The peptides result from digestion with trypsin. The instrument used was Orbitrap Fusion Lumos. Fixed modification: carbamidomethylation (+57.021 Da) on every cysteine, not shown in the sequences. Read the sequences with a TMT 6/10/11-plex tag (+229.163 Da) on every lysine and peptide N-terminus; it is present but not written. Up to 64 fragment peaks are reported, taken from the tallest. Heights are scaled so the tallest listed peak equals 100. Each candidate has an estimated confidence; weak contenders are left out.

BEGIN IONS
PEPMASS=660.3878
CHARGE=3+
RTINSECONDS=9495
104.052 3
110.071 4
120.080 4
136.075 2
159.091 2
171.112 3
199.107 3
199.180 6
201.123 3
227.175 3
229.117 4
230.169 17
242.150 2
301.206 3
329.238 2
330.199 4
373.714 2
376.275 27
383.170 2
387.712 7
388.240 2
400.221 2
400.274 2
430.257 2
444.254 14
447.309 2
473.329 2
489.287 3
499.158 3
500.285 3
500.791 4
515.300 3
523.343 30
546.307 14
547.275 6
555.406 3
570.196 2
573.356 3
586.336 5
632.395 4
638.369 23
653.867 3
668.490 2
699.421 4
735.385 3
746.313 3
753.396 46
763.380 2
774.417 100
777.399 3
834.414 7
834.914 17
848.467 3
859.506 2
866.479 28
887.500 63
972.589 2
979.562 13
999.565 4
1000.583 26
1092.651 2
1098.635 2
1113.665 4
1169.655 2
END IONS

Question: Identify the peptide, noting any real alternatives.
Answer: ASTGIDLLLLDDFK
Conf.: 99%

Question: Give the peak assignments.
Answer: 120.080 (imm F), 171.112 (GI internal), 199.180 (LL-CO internal), 201.123 (ID-CO internal), 227.175 (LL internal), 229.117 (ID internal), 230.169 (intact tag), 301.206 (b1), 376.275 (y1), 388.240 (b2), 489.287 (b3), 523.343 (y2), 546.307 (b4), 638.369 (y3), 735.385 (y4-H2O), 753.396 (y4), 774.417 (b6), 848.467 (y5-H2O), 859.506 (a7), 866.479 (y5), 887.500 (b7), 972.589 (a8), 979.562 (y6), 1000.583 (b8), 1092.651 (y7), 1113.665 (b9)